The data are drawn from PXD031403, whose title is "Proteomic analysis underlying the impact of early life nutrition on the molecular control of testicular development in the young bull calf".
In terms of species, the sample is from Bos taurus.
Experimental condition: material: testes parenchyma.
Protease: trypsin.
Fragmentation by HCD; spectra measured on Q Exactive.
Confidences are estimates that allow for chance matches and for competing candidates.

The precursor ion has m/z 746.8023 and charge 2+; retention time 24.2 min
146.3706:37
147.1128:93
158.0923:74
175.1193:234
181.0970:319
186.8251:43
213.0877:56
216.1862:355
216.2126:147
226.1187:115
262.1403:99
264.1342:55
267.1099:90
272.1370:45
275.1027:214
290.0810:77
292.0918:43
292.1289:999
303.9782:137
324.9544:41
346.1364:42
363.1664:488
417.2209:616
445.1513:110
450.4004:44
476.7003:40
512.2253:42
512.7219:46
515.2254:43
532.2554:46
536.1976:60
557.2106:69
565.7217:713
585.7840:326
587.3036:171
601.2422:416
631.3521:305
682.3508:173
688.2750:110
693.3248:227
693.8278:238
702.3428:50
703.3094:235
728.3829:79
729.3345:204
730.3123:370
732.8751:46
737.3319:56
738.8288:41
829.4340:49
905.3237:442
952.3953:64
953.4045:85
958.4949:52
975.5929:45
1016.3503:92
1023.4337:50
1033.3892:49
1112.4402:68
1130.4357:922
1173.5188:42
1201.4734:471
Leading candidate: YQAM[Oxidation]AC[Carbamidomethyl]YDQNGR
Confidence: 80%
Alternative assignments: -
Assignments: 175.1193 [y(1) +R], 1130.4357 [y(9)], 565.7217 [y(9)++], 1201.4734 [y(10) +A], 601.2422 [y(10)++], 292.1289 [b(2) +YQ], 363.1664 [b(3) +A], 158.0923 [y(1)-NH3], 557.2106 [y(9)-NH3++], 275.1027 [b(2)-NH3], 346.1364 [b(3)-NH3], 264.1342 [a(2)]